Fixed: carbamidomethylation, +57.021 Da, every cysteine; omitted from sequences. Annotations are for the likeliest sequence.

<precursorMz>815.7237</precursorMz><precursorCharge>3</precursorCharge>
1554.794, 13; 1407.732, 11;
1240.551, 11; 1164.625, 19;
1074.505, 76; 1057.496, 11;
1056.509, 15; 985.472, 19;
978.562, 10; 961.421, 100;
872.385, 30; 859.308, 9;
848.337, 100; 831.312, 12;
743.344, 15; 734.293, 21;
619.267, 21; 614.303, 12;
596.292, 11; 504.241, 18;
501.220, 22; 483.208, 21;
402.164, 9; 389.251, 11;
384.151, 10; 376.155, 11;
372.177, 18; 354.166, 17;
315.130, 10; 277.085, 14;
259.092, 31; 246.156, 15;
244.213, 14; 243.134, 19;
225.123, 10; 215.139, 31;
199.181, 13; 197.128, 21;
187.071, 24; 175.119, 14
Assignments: 175.119 y1 | 215.139 a2 | 225.123 b2-H2O | 243.134 b2 | 246.156 y2 | 259.092 int EE | 354.166 b3-H2O | 372.177 b3 | 483.208 b4-H2O | 501.220 b4 | 504.241 y4 | 596.292 b5-H2O | 614.303 b5 | 619.267 y5 | 734.293 y6 | 743.344 b6 | 831.312 y7-NH3 | 848.337 y7 | 872.385 b7 | 961.421 y8 | 985.472 b8 | 1056.509 b9 | 1074.505 y9 | 1240.551 b11-H2O
Putative IDs:
1. EIEEIEELADSIILNDDEEAR (confidence 0.99)
Modified residues: none; Calculated monoisotopic mass: 2444.1442 Da; Mass error: +2.1 ppm; Share of listed intensity explained: 76%; Bonds covered: 16 of 20; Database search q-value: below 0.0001; Organism: Entamoeba histolytica; Order not shown by the fragments: E1-I2, D10-I12
Another precursor seems to contribute: DAQSIM[Oxidation]EVFGWGETFLDINKK, charge 3, m/z 815.40; its peaks: 187.071 b2 | 315.130 b3 | 389.251 y3 | 402.164 b4 | 978.562 y8 | 1164.625 y10 | 1407.732 y12 | 1554.794 y13

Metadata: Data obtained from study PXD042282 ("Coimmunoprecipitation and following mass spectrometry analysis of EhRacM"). Source species: Entamoeba histolytica HM-1:IMSS. Experimental condition: strain: HM-1:IMSS; material: trophozoites; genotype: empty vector (pEhEx-HA mock); treatment: DSP crosslinking; medium: BIS medium; extract: anti-HA co-immunoprecipitation eluate. Digestion enzyme: trypsin. MS used: Orbitrap Fusion Lumos.